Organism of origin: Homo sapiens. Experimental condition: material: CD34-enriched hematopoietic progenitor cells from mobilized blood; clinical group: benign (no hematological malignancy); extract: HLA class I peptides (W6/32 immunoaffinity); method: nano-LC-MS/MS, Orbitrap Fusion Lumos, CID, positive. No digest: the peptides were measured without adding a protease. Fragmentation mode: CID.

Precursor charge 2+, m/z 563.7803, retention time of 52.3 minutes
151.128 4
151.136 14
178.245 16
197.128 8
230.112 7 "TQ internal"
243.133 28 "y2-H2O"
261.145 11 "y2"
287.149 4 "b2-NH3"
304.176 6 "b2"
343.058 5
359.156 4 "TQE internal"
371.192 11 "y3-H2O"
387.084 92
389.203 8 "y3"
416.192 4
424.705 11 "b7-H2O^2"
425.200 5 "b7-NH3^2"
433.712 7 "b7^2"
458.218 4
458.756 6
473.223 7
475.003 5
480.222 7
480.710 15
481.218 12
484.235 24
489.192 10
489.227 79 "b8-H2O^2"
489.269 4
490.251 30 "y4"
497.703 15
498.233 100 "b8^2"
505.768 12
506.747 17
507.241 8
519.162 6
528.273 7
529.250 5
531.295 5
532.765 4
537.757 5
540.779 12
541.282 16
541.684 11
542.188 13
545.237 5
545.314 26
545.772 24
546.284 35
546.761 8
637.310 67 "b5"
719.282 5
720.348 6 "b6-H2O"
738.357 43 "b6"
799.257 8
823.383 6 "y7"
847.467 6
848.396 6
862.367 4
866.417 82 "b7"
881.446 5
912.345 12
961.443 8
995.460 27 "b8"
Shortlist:
* FRDAFTQEL (fairly confident, 95%)
Modified residues: none
Elemental formula: C51H75N13O16
Error: +0.5 ppm
Source protein: Protein NCBP2AS2 (NCBP2AS2, Q69YL0)
Taxon: Homo sapiens
Residues the ladder does not order: F1-R2, D3-F5